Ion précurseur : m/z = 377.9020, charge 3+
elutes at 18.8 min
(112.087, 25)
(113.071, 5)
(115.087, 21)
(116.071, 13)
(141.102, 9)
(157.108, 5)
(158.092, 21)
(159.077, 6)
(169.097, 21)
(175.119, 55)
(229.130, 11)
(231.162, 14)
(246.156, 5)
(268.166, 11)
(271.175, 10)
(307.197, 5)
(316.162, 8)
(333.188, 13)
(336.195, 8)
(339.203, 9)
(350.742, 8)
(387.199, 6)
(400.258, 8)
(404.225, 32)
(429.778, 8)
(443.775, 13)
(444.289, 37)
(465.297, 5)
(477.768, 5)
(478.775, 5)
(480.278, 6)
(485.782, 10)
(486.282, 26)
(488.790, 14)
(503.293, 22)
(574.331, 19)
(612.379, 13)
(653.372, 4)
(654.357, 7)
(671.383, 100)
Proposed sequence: [+304.2071]-RPAVASAR [secure]
PTMs: a TMTpro tag on the N-terminus; Theoretical neutral mass: 1130.6845 Da; Precursor error: -0.3 ppm; Cleavages seen: 7 of 7; Protein's organism: Homo sapiens; Precursor neutral mass: 1130.684 Da; Order taken from the database: none
Fragment matches:
112.087 immonium R-NH3
141.102 internal-PA-CO
157.108 y1-H2O
158.092 y1-NH3
159.077 internal-AS
169.097 internal-PA
175.119 y1
229.130 y2-NH3
231.162 b1++
246.156 y2
268.166 internal-PAV
271.175 b2-NH3++
316.162 y3-NH3
333.188 y3
336.195 y7++
339.203 internal-PAVA
387.199 y4-NH3
400.258 b5++
404.225 y4
443.775 b6++
503.293 y5
574.331 y6
612.379 b3-NH3
653.372 y7-H2O
654.357 y7-NH3
671.383 y7

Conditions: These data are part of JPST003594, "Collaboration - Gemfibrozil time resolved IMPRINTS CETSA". Sample: Homo sapiens. Time-resolved IMPRINTS-CETSA (thermal shift proteomics) study of PC3 prostate cancer cells treated with 1 mM gemfibrozil, to find proteins whose thermal stability changes over time after treatment. DMSO control and four treatment times (30 min, 2 h, 6 h, 12 h) in three biological replicates were TMT16-multiplexed per heating temperature and fractionated before LC-MS. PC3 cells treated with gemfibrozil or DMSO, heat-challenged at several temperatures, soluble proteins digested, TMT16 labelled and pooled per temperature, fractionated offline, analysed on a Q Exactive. Conditions of this sample: strain: PC3; fraction: 12. Proteins were proteolysed with trypsin. Instrument: Q Exactive; fragmentation: HCD.